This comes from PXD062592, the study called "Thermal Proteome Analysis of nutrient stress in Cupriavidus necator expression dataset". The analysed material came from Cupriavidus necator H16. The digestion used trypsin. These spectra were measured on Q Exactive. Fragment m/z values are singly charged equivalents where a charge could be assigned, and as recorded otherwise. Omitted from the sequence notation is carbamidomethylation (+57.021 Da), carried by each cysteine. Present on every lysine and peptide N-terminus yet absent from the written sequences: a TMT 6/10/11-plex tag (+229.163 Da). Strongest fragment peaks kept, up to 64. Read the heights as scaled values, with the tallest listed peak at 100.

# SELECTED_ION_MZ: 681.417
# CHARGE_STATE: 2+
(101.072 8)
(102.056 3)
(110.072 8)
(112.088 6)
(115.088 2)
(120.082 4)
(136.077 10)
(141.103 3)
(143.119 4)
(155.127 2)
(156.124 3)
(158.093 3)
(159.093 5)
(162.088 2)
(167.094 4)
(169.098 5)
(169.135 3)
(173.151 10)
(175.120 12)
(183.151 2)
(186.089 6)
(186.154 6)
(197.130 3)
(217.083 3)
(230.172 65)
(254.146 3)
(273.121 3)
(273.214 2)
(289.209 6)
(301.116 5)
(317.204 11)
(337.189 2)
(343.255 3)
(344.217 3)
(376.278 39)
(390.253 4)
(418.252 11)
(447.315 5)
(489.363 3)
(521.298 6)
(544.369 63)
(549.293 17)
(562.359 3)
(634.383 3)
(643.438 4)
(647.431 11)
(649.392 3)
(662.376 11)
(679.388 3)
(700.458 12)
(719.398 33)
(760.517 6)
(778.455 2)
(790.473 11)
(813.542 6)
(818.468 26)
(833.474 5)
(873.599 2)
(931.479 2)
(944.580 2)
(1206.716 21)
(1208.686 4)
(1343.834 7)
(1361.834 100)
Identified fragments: tag ion = 230.172; a1 = 289.209; b1 = 317.204; y1 = 376.278; a2 = 390.253; b2 = 418.252; y2 = 447.315; a3 = 521.298; y3 = 544.369; b3 = 549.293; a4 = 634.383; y4 = 643.438; b4 = 662.376; y5 = 700.458; b5 = 719.398; a6 = 790.473; y6 = 813.542; b6 = 818.468; y7 = 944.580; prec = 1361.834
Putative peptide: STMLGVPAK (confidence 99%)
Bonds covered: 8 of 8 | Measured neutral mass: 1360.819 Da